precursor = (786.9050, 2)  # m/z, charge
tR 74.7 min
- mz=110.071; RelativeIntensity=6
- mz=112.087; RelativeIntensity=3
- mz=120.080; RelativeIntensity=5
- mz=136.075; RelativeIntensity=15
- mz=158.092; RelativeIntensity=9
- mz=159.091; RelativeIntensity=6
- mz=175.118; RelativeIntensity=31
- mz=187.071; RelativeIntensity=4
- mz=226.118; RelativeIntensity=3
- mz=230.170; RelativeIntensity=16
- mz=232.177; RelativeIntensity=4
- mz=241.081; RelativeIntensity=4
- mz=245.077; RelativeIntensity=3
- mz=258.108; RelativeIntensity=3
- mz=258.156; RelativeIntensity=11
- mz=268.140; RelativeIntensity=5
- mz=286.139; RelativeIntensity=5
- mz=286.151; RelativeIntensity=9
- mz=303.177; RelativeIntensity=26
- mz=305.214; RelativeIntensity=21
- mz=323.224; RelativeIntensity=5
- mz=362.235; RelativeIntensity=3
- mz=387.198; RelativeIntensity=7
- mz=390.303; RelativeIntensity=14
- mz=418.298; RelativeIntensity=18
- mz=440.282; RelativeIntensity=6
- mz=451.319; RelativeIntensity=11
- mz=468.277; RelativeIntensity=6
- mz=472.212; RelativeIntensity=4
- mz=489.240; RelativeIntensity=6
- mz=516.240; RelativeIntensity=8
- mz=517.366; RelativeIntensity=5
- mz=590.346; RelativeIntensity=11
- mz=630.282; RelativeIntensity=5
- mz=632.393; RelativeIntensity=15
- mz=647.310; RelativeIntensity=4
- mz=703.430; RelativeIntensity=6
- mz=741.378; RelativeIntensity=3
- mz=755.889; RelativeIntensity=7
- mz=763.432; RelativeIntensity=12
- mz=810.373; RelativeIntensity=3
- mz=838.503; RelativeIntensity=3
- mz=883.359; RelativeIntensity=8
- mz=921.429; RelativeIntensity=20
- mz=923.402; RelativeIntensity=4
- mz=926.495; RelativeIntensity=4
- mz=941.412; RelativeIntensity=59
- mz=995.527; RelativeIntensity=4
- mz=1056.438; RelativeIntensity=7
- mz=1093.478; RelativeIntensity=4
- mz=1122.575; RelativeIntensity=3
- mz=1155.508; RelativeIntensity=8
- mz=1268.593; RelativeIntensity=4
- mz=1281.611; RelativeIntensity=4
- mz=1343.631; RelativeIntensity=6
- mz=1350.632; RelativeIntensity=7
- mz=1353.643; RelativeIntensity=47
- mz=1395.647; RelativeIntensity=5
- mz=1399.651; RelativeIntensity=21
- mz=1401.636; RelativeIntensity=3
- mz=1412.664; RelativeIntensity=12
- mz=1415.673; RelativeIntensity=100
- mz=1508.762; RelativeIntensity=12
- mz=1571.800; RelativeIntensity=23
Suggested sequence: [TMTpro]-LVDMYSAGEQR
ID confidence: near certain, 99%
Mods: a TMTpro tag on the N-terminus; Molecular formula: C61[13C]7H110N16[15N]2O22S; Calculated monoisotopic mass: 1571.7938 Da; Mass error: +1.0 ppm; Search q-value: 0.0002; Organism: Mus musculus; Neutral mass: 1571.795 Da; Residues the ladder does not order: S6-A7, G8-E9
Labelled peaks: 175.118 -> y1; 303.177 -> y2; 489.240 -> y4; 647.310 -> y6; 810.373 -> y7; 941.412 -> y8; 1056.438 -> y9; 1155.508 -> y10; 418.298 -> b1; 517.366 -> b2; 632.393 -> b3; 763.432 -> b4; 926.495 -> b5; 158.092 -> y1-NH3; 286.151 -> y2-NH3; 472.212 -> y4-NH3; 630.282 -> y6-NH3; 923.402 -> y8-H2O; 390.303 -> a1; 258.108 -> internal-AGE; 112.087 -> imm(R-NH3); 136.075 -> imm(Y); 305.214 -> cleaved tag

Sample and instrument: Sample from Mus musculus. Sample details: material: chondrocytes; extract: total protein (unenriched); fraction: 04. Cleaved with trypsin. Mass spectrometer used: Orbitrap Fusion Lumos.